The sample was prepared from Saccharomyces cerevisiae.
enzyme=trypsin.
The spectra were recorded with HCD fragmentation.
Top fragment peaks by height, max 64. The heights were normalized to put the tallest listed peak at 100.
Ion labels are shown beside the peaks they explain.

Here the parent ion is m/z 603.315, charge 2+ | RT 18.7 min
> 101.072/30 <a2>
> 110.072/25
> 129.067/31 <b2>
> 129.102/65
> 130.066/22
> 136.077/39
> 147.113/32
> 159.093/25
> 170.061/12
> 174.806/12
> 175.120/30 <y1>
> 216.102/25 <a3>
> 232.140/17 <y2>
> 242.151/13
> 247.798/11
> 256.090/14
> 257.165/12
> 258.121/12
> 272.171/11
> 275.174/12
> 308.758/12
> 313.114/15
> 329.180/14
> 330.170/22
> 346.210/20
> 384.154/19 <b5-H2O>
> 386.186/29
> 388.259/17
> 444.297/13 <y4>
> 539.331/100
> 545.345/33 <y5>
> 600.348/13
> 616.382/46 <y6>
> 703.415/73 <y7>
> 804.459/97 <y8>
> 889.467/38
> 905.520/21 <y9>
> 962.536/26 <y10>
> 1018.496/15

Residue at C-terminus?
Residue: arginine (R).

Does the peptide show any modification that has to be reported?
No, none.

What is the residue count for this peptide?
13 residues long.

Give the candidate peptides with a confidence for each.
1) AGDGTTSATVLGR 0.99

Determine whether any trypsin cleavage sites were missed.
No.

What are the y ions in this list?
y1, y2, y4, y5, y6, y7, y8, y9 and y10.

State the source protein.
Heat shock protein 60, mitochondrial (HSP60, P19882), residues 106 to 118.